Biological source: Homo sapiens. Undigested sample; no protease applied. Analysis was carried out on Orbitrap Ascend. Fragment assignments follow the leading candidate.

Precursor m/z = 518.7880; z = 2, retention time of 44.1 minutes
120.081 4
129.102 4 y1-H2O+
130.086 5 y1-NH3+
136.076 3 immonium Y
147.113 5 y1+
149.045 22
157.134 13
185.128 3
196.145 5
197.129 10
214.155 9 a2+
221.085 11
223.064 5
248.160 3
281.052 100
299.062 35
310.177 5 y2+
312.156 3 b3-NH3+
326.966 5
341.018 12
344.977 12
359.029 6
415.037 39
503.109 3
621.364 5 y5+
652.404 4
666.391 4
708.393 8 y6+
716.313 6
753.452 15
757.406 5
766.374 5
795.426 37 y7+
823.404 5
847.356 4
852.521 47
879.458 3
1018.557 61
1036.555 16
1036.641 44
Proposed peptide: QISSTPLYK
Est. probability: 90%
Mods: none | Theoretical neutral mass: 1035.5601 Da | Error: +1.3 ppm | Bond coverage: 5 of 8 | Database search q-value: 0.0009 | Source protein: Fibrillin-1 (FBN1, P35555) | Protein's organism: Homo sapiens | Precursor neutral mass: 1035.561 Da